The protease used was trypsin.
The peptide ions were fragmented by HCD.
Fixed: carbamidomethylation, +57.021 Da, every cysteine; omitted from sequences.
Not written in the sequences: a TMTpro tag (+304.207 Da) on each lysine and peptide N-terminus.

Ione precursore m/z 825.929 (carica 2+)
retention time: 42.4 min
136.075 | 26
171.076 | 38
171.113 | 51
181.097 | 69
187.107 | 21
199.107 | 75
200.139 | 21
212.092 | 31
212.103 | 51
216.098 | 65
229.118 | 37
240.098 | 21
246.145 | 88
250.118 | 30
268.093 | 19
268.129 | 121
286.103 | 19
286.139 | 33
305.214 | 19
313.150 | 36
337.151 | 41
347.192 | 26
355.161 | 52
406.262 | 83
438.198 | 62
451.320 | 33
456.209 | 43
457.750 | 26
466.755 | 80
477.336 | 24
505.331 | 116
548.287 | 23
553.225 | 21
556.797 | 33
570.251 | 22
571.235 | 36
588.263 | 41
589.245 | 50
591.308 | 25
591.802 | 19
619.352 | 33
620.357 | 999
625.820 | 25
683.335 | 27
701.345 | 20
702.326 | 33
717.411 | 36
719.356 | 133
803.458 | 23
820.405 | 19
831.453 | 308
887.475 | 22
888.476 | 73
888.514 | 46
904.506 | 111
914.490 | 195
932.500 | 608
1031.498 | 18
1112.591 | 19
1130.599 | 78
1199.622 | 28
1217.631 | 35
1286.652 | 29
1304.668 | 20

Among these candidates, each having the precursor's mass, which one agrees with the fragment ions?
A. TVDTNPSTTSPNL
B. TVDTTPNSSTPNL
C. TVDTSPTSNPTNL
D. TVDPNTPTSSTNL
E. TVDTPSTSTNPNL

The answer is D. b and y ions matched in the spectrum: 7 for A, 5 for B, 7 for C, 14 for D and 5 for E.

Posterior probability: 0.99
Marked peaks:
- 171.113: internal-TP-CO
- 181.097: internal-TP-H2O
- 199.107: internal-TP
- 212.103: internal-PN
- 216.098: internal-NT
- 229.118: y2-NH3
- 246.145: y2
- 268.129: internal-PTS-H2O
- 286.139: internal-PTS
- 305.214: whole tag
- 313.150: internal-PNT
- 347.192: y3
- 406.262: b1
- 477.336: a2
- 505.331: b2
- 588.263: internal-PTSSTN
- 620.357: b3
- 701.345: y7-H2O
- 702.326: y7-NH3
- 717.411: b4
- 719.356: y7
- 803.458: a5
- 820.405: y8
- 831.453: b5
- 904.506: a6
- 914.490: b6-H2O
- 932.500: b6
- 1031.498: y10
- 1112.591: b8-H2O
- 1130.599: b8
- 1199.622: b9-H2O
- 1217.631: b9
- 1286.652: b10-H2O
- 1304.668: b10